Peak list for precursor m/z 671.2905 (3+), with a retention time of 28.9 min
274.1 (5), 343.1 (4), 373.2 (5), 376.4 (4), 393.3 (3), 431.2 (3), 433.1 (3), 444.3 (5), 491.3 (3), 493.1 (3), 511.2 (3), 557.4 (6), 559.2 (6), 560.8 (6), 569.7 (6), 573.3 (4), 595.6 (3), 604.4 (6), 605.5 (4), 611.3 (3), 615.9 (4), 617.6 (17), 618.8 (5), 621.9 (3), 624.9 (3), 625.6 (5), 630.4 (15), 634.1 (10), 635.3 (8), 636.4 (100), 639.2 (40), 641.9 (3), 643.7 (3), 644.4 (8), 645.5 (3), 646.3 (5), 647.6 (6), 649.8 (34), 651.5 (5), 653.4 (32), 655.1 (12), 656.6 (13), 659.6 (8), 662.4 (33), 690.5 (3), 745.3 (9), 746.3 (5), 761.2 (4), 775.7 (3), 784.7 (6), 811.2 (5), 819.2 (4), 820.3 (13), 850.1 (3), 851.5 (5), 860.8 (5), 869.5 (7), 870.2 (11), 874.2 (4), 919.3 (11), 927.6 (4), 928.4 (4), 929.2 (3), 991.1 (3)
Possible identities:
#1 [TMT6plex]-EEASDDDM[Oxidation]EGDEAVVR: very likely, 90%
Modifications: a TMT 6/10/11-plex tag on the N-terminus and oxidation on M8 | Theoretical neutral mass: 2010.8527 Da | Backbone bonds with an ion: 10 of 15 | Source protein: U5 small nuclear ribonucleoprotein 200 kDa helicase (SNRNP200, O75643) | Protein positions: 222-237 | Protein's organism: Homo sapiens | Observed mass: 2010.850 Da | Residues the ladder does not order: E1-A3, D6-E9
Peak labels: y2 274.1 | y4 444.3 | b3 559.2 | y5 573.3 | y11-H2O++ or y11-NH3++ 617.6 | b9++ 634.1 | b4 646.3 | b10++ 662.4 | y7 745.3 | y7 M+1 746.3 | b5 761.2 | b13++ 820.3 | b14++ 870.2 | b15++ 919.3

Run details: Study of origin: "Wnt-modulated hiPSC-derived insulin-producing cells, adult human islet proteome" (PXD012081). organism=Homo sapiens. Sample conditions: run type: fraction series; material: hiPSC-derived pancreatic endocrine cells and adult pancreatic islets (mixed in TMT pool); extract: basic pH reversed-phase peptide fraction. The sample was digested using trypsin. Spectra from Orbitrap Fusion, fragmentation method CID. Fragment tolerance: 0.5 m/z.